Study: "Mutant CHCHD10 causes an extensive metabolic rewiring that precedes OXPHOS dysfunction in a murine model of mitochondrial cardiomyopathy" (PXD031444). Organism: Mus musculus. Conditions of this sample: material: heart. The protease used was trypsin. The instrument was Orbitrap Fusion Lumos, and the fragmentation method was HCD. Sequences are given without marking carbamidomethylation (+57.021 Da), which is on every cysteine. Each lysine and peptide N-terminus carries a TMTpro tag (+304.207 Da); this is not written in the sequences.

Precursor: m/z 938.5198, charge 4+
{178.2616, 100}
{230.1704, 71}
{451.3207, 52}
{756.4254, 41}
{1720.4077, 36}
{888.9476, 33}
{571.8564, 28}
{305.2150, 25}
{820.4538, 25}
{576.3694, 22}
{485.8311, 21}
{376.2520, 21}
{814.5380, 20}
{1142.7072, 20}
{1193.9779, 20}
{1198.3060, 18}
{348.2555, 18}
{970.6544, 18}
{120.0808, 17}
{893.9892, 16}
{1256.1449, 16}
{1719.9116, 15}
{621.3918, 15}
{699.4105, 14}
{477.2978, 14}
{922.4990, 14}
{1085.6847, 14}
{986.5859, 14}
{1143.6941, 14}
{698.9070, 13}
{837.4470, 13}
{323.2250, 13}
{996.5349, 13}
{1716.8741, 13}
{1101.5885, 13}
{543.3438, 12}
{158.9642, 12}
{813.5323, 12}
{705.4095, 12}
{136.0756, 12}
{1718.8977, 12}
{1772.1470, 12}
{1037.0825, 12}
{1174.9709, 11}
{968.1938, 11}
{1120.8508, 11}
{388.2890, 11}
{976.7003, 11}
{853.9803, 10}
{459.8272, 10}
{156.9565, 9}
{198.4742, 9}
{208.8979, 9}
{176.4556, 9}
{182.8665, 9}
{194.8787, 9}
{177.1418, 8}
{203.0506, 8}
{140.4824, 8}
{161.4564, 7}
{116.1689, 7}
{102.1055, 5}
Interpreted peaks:
mz,ion
120.08,immonium F
136.08,immonium Y
305.22,cleaved tag
348.26,a1+
376.25,b1+
451.32,y1+
477.30,b2+
485.83,y3++
543.34,y4++
571.86,y5++
576.37,b3+
621.39,y6++
698.91,b7++
699.41,b7++ M+1
705.41,b4+
756.43,b8++
820.45,b9++
893.99,b10++
922.50,b11++
970.65,y3+
1085.68,y4+
1142.71,y5+
Shortlist:
1. ATVECVKDQFGFINYEVGDSKK	99%
Molecular formula: C144[13C]28H272N32[15N]8O49S | Theoretical neutral mass: 3750.0445 Da | Precursor mass error: +1.5 ppm | Share of listed intensity explained: 41% | Bonds covered: 14 of 21 | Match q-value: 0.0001 | From protein: Cold shock domain-containing protein E1 (Csde1, Q91W50) | Protein positions: 676-697 | Organism: Mus musculus | Observed mass: 3750.050 Da | Residues the ladder does not order: C5-K7, F12-E16, S20-K21